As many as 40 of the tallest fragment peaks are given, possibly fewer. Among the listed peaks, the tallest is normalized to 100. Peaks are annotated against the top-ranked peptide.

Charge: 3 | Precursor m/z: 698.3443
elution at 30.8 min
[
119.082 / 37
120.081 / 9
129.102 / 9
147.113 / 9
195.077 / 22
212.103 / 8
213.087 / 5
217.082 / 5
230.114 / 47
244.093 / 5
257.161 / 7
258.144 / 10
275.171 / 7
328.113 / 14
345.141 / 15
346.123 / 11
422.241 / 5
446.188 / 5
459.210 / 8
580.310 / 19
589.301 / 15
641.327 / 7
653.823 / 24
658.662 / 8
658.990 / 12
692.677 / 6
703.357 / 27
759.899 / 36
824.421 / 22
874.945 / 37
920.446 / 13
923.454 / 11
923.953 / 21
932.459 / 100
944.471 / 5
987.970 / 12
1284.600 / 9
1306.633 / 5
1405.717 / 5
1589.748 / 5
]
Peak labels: 120.081 = imm F, 129.102 = y1-H2O, 147.113 = y1, 212.103 = b2-H2O, 213.087 = b2-NH3, 217.082 = int. DT, 230.114 = b2, 244.093 = int. QD, 257.161 = y2-H2O, 258.144 = y2-NH3, 275.171 = y2, 328.113 = b3-NH3, 345.141 = b3, 346.123 = int. DTE, 422.241 = y3, 446.188 = b4, 459.210 = int. DTEL, 580.310 = y5, 589.301 = y11++, 653.823 = y12++, 703.357 = y13++, 759.899 = y14++, 824.421 = y15++, 874.945 = y16++, 920.446 = y9, 923.454 = y17-H2O++, 923.953 = y17-NH3++, 932.459 = y17++, 987.970 = y18-NH3++, 1306.633 = y12, 1405.717 = y13
Rank 1: TQDTELVETRPAGDGTFQK (99%)
Formula: C88H141N25O34
Mass error: +1.8 ppm
Cleavages seen: 12 of 18

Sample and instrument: The specimen is from Homo sapiens. MS/MS fragmentation: HCD.